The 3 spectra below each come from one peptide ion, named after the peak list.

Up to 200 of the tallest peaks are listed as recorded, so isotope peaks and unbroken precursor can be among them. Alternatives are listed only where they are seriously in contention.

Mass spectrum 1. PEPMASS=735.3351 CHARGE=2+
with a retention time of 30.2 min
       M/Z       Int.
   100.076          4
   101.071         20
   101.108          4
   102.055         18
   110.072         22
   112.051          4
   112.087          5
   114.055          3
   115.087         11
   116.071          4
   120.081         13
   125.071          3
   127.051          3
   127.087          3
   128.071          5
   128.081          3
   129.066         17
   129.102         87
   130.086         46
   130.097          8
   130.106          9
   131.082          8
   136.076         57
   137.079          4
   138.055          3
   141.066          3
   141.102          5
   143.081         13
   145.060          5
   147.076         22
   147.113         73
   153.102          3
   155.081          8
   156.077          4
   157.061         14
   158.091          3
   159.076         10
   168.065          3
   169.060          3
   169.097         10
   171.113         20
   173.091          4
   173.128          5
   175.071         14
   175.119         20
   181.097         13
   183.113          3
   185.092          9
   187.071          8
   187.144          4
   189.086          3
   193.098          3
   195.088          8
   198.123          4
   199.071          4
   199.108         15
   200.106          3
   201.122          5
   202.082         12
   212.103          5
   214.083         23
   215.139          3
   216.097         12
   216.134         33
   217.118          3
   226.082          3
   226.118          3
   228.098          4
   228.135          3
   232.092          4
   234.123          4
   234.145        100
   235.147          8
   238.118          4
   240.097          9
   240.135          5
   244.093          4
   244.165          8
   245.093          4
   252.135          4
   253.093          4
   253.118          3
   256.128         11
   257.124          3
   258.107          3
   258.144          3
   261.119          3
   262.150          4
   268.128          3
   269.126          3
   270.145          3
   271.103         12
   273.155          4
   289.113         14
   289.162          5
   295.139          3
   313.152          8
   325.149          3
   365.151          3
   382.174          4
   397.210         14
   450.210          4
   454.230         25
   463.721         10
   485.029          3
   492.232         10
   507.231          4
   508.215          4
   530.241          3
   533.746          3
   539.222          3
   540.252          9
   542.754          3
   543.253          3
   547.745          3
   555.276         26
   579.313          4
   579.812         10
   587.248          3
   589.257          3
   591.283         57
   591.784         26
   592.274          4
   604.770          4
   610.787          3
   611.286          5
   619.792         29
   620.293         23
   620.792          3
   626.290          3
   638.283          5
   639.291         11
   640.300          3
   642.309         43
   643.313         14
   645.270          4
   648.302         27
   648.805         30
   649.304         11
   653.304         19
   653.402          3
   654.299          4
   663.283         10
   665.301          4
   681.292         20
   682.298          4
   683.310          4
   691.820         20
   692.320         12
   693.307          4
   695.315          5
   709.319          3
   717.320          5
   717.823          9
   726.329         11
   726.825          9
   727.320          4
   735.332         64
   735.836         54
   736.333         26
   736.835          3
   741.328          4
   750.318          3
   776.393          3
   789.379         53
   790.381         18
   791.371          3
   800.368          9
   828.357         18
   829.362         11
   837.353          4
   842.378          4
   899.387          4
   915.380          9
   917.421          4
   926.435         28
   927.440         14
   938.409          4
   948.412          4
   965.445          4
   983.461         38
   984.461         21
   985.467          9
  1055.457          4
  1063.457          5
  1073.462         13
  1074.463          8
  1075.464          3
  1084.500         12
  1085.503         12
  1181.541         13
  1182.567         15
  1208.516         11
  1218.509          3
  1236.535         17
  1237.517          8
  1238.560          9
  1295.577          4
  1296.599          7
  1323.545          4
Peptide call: SSGGPTGHFSTGYSK
Probability correct: 0.99
Other candidates: nothing close
Modified residues: none
Identified fragments: imm K (101.108); imm H (110.072); imm F (120.081); SG-H2O internal (127.051); GP-CO internal (127.087); y1-H2O (129.102); y1-NH3 (130.086); y1-H2O isotope (130.106); TG-CO internal (131.082); imm Y (136.076); imm Y isotope (137.079); TG-H2O internal (141.066); SG internal (145.060); a2 (147.076); y1 (147.113); GP internal (155.081); b2-H2O (157.061); TG internal (159.076); PT-CO internal (171.113); b2 (175.071); PT-H2O internal (181.097); ST internal (189.086); GH internal (195.088); PT internal (199.108); SGG internal (202.082); GGP internal (212.103); b3-H2O (214.083); y2-H2O (216.134); y2-NH3 (217.118); b3 (232.092); y2 (234.145); y2 isotope (235.147); GPT-H2O internal (238.118); GPT internal (256.128); a4 (261.119); b4-H2O (271.103); b4 (289.113); GGPT internal (313.152); y3 (397.210); y4 (454.230); y8^2 (463.721); y9^2 (492.232); y10-H2O^2 (533.746); PTGHF internal (540.252); y10^2 (542.754); y10^2 isotope (543.253); y5 (555.276); y11^2 (591.283); y11^2 isotope (591.784); y12-H2O^2 (610.787); y12-NH3^2 (611.286); y12^2 (619.792); y12^2 isotope (620.293); y12^2 2nd isotope (620.792); y13-H2O^2 (639.291); y6 (642.309); y6 isotope (643.313); y13^2 (648.302); y13^2 isotope (648.805); y13^2 2nd isotope (649.304); b8-H2O (663.283); b8 (681.292); b8 isotope (682.298); y14-NH3^2 (683.310); y14^2 (691.820); y14^2 isotope (692.320); parent-H2O^2 (726.329); parent-H2O^2 isotope (726.825); parent-H2O^2 2nd isotope (727.320); parent^2 (735.332); parent^2 isotope (735.836); parent^2 2nd isotope (736.333); parent^2 3rd isotope (736.835); y7 (789.379); y7 isotope (790.381); a9 (800.368); b9 (828.357); b9 isotope (829.362); y8 (926.435); y8 isotope (927.440); y9-H2O (965.445); y9 (983.461); y9 isotope (984.461); y9 2nd isotope (985.467); b12-H2O (1055.457); b12 (1073.462); b12 isotope (1074.463); b12 2nd isotope (1075.464); y10 (1084.500); y10 isotope (1085.503); y11 (1181.541); b13-H2O (1218.509); b13 (1236.535); y12 (1238.560); b14 (1323.545)

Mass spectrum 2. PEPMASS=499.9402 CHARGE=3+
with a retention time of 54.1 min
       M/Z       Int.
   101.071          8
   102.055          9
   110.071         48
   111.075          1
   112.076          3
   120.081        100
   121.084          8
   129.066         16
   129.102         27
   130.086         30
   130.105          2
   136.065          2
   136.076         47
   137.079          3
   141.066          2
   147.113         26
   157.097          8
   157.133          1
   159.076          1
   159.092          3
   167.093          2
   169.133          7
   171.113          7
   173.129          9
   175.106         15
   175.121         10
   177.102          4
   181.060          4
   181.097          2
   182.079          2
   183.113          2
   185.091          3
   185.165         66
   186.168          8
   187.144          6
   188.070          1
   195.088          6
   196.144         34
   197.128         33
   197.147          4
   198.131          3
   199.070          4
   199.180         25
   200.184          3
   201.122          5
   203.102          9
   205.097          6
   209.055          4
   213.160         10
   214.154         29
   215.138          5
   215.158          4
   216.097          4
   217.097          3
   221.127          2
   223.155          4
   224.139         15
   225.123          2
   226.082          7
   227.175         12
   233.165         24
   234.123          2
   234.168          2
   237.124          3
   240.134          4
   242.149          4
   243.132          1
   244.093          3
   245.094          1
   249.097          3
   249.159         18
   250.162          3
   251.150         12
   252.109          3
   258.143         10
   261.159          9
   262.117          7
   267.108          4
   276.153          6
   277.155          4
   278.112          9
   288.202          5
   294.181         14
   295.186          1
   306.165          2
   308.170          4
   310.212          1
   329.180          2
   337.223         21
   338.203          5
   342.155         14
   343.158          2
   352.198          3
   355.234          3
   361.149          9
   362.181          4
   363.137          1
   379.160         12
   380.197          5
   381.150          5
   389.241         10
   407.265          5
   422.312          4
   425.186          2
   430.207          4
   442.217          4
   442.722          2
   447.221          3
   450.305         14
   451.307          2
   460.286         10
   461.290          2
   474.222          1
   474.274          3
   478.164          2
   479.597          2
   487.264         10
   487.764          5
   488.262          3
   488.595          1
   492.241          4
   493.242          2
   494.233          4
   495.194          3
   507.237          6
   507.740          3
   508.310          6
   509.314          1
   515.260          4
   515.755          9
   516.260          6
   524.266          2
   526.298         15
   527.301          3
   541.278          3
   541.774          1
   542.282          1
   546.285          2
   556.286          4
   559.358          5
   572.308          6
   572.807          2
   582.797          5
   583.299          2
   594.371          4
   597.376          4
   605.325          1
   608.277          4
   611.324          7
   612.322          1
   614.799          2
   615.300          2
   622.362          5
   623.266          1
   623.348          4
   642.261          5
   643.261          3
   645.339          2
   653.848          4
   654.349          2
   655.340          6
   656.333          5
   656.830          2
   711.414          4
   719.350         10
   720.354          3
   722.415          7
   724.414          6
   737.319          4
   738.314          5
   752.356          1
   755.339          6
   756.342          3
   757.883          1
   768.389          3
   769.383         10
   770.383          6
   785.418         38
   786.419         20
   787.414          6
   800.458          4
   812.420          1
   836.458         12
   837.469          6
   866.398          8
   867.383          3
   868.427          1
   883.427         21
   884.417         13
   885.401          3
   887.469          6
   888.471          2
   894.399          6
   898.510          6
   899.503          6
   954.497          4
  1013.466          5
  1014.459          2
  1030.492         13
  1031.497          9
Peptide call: QILLFNNEHLEK
Probability correct: 0.99
Other candidates: nothing close
Modified residues: none
Taxon: Drosophila melanogaster
Identified fragments: a1 (101.071); imm E (102.055); imm H (110.071); imm H isotope (111.075); imm F (120.081); imm F isotope (121.084); y1-H2O (129.102); y1-NH3 (130.086); y1-H2O isotope (130.105); y1 (147.113); a2 (214.154); a2 isotope (215.158); b2-H2O (224.139); b2-NH3 (225.123); b2 (242.149); y2-H2O (258.143); y2 (276.153); b3-H2O (337.223); b3 (355.234); NEH internal (381.150); y3 (389.241); y7^2 (442.217); y7^2 isotope (442.722); b4-H2O (450.305); b4-H2O isotope (451.307); NEHL internal (494.233); NNEH internal (495.194); y8-NH3^2 (507.237); y8-NH3^2 isotope (507.740); y8^2 (515.755); y8^2 isotope (516.260); y4 (526.298); y4 isotope (527.301); b9-H2O^2 (546.285); b5-H2O (597.376); y5 (655.340); b6-H2O (711.414); y6-NH3 (752.356); y6 (769.383); y6 isotope (770.383); y7-NH3 (866.398); y7 (883.427); b8-H2O (954.497); y8-NH3 (1013.466); y8 (1030.492); y8 isotope (1031.497)

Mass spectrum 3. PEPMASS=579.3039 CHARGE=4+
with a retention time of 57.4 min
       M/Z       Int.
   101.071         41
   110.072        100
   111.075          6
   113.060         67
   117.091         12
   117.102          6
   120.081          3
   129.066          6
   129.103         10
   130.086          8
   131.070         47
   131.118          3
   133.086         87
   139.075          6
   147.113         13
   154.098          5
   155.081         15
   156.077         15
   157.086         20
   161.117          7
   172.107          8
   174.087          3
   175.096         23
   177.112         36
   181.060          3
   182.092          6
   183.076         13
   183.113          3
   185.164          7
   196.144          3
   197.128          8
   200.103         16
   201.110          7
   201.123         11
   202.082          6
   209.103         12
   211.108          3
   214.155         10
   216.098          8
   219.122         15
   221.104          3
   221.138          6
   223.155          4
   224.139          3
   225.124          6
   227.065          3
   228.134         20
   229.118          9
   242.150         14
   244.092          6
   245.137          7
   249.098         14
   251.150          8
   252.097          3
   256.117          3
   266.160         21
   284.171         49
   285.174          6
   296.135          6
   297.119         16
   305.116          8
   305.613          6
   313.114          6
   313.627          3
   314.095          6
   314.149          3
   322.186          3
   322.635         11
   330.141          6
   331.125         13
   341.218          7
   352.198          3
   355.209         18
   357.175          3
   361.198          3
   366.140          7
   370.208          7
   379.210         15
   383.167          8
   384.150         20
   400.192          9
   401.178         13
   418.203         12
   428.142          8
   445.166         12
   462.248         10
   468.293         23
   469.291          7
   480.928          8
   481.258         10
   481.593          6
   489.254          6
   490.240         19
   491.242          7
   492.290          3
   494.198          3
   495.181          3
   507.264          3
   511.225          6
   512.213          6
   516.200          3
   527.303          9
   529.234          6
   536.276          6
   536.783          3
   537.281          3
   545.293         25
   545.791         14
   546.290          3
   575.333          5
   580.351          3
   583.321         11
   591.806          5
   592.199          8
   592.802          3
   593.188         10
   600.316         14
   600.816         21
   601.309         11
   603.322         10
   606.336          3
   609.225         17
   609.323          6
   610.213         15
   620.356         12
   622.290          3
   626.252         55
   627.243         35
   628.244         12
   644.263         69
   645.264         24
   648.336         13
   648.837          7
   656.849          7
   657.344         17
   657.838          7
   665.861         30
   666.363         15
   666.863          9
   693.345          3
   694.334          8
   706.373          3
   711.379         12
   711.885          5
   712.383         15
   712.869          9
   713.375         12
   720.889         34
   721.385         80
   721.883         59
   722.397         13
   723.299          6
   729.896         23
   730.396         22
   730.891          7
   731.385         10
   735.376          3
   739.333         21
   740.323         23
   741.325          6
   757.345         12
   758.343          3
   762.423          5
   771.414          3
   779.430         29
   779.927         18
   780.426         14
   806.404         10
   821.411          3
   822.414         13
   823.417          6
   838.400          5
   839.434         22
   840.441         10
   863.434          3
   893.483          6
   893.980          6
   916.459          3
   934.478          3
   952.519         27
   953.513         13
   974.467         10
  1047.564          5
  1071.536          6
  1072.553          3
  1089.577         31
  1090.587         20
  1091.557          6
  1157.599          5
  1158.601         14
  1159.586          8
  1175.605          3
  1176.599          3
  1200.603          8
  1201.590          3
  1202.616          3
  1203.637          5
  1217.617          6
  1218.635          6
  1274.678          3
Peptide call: QANSQDLVQLQHLQQDLAHK
Probability correct: 0.99
Other candidates: nothing close
Modified residues: none
Taxon: Drosophila melanogaster
Identified fragments: a1 (101.071); imm H (110.072); imm H isotope (111.075); y1-H2O (129.103); y1-NH3 (130.086); y1 (147.113); a2 (172.107); NS-CO internal (174.087); b2-H2O (182.092); b2-NH3 (183.076); b2 (200.103); DL-CO internal (201.123); NS internal (202.082); AH internal (209.103); QL-CO internal (214.155); SQ internal (216.098); HL-CO internal (223.155); VQ internal (228.134); DL internal (229.118); QL internal (242.150); QD internal (244.092); HL internal (251.150); y2-H2O (266.160); y2 (284.171); y2 isotope (285.174); b3-H2O (296.135); b3-NH3 (297.119); SQD-H2O internal (313.114); b3 (314.149); LAH internal (322.186); NSQ internal (330.141); SQD internal (331.125); LVQ internal (341.218); y3 (355.209); QDL internal (357.175); QLQ internal (370.208); LQH internal (379.210); b4-H2O (383.167); b4-NH3 (384.150); b4 (401.178); NSQD internal (445.166); y4 (468.293); LQHL internal (492.290); QLQH internal (507.264); b5-H2O (511.225); b5-NH3 (512.213); b5 (529.234); y9^2 (545.293); y9^2 isotope (545.791); y9^2 2nd isotope (546.290); y5 (583.321); y10-H2O^2 (600.316); y10-H2O^2 isotope (600.816); y10^2 (609.323); b6-H2O (626.252); b6-NH3 (627.243); b6-NH3 isotope (628.244); b6 (644.263); b6 isotope (645.264); y11^2 (665.861); y11^2 isotope (666.363); y11^2 2nd isotope (666.863); y6 (711.379); y12-H2O^2 (720.889); y12-NH3^2 (721.385); y12-NH3^2 isotope (721.883); y12^2 (729.896); y12^2 isotope (730.396); b7-H2O (739.333); b7-NH3 (740.323); b7-NH3 isotope (741.325); b7 (757.345); b7 isotope (758.343); y13^2 (779.430); y13^2 isotope (779.927); y13^2 2nd isotope (780.426); y7-NH3 (822.414); y7-NH3 isotope (823.417); b8-H2O (838.400); y7 (839.434); y7 isotope (840.441); y15^2 (893.483); y15^2 isotope (893.980); y8 (952.519); y9-NH3 (1072.553); y9 (1089.577); y9 isotope (1090.587); parent^2 (1157.599); y10-NH3 (1200.603)

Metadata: The sample material stems from Drosophila melanogaster. The protease used was trypsin. MS2 spectra: HCD, acquired on Q Exactive.